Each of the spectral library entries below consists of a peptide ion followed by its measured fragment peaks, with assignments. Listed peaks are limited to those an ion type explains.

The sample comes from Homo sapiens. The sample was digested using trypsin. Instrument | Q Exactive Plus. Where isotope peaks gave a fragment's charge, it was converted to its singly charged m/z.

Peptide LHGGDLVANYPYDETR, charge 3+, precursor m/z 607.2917
136.075,40(imm(Y)) 158.092,2(y1-NH3)
175.118,5(y1) 186.087,5(internal AN)
223.155,2(a2) 251.149,8(b2)
276.166,15(y2) 343.161,2(internal GGDL)
367.134,3(internal HGGD) 376.149,3(internal PYD)
387.199,1(y3-H2O) 405.208,13(y3)
462.208,6(b5-H2O) 480.219,12(b5)
505.190,3(internal PYDE) 520.234,11(y4)
565.308,9(a6) 575.292,4(b6-H2O)
593.302,30(b6) 664.376,6(a7)
674.362,2(b7-H2O) 683.297,26(y5)
692.370,24(b7) 780.349,100(y6)
849.455,2(a9) 877.449,16(b9)
943.411,8(y7) 1057.458,6(y8)
1111.463,4(y9-NH3) 1128.494,4(y9)
Probability correct: 99%

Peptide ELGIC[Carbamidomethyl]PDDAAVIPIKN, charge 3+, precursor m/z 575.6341
133.042,13(imm(C(cam))) 215.137,15(a2)
225.121,11(b2-H2O) 227.634,3(y4-NH3(2+))
236.148,13(y4(2+)) 243.131,3(b2)
244.128,10(y2-NH3) 261.154,70(y2)
300.154,8(b3) 328.111,26(internal PDD)
331.139,3(internal GIC[Carbamidomethyl]) 339.237,25(internal PIK)
373.116,6(internal C[Carbamidomethyl]PD) 374.236,7(y3)
395.226,9(b4-H2O) 399.147,11(internal PDDA)
454.262,8(y4-NH3) 470.185,11(internal PDDAA)
471.290,100(y4) 488.143,19(internal C[Carbamidomethyl]PDD)
555.257,3(b5-H2O) 569.253,3(internal PDDAAV)
573.265,7(b5) 584.373,23(y5)
900.369,3(b8) 971.411,6(b9)
Probability correct: 99%

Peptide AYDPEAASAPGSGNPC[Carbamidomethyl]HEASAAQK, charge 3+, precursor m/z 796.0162
212.103,6(internal AAS-H2O) 230.114,4(internal AAS)
258.143,6(y2-NH3) 275.171,5(y2)
298.139,52(internal PEA) 342.129,7(internal DPE)
346.208,6(y3) 369.177,17(internal PEAA)
417.245,3(y4) 456.209,6(internal PEAAS)
504.276,4(y5) 527.249,5(internal PEAASA)
575.314,5(y6) 576.232,8(b5)
647.262,4(b6) 704.357,5(y7)
841.411,9(y8) 905.909,7(y19(2+))
1098.497,32(y10) 1492.649,11(y15-H2O)
1510.668,100(y15) 1564.689,9(y16-NH3)
1581.710,25(y16) 1668.739,8(y17)
1739.778,11(y18)
Probability correct: 99%